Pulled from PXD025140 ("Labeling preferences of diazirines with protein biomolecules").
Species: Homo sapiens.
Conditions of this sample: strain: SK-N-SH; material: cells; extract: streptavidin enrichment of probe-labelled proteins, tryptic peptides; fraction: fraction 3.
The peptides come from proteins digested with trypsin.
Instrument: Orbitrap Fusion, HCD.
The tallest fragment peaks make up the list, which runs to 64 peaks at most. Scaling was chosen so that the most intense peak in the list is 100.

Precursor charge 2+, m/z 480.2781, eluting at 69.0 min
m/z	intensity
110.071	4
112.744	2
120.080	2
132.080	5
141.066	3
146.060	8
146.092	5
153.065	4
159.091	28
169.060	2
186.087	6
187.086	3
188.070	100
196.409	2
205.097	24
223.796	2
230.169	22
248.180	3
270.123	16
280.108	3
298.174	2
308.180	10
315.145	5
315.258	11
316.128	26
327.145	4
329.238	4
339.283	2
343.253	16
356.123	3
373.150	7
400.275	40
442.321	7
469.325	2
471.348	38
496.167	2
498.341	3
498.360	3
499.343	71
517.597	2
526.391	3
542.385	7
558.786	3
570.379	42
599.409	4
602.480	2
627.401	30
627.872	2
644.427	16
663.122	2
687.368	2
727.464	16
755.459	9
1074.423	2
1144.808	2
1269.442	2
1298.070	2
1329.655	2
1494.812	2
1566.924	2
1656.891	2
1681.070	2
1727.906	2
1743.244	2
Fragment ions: immonium W at 159.091, internal GQ at 186.087, y1-H2O at 187.086, y1 at 205.097, whole tag at 230.169, y2-H2O at 315.145, a1 at 315.258, y2-NH3 at 316.128, b1 at 343.253, y3-NH3 at 373.150, b2 at 400.275, a3 at 471.348, b3 at 499.343, a4 at 542.385, b4 at 570.379, a5 at 599.409, b5 at 627.401, a6 at 727.464, b6 at 755.459
Candidate sequences: {"[TMT6plex]-LGVAGQW": 0.99}
PTMs: a TMT 6/10/11-plex tag on the N-terminus
Chemical formula: C42[13C]4H71N10[15N]O11
Monoisotopic mass: 958.5439 Da
Mass error: -2.4 ppm
Matched intensity: 61%
Backbone bonds with an ion: 6 of 6
Source protein: Ubiquitin carboxyl-terminal hydrolase isozyme L1 (UCHL1, P09936)
Protein positions: 20-26
Precursor neutral mass: 958.542 Da
Cleavage: one end was not made by the enzyme
Residues the ladder does not order: none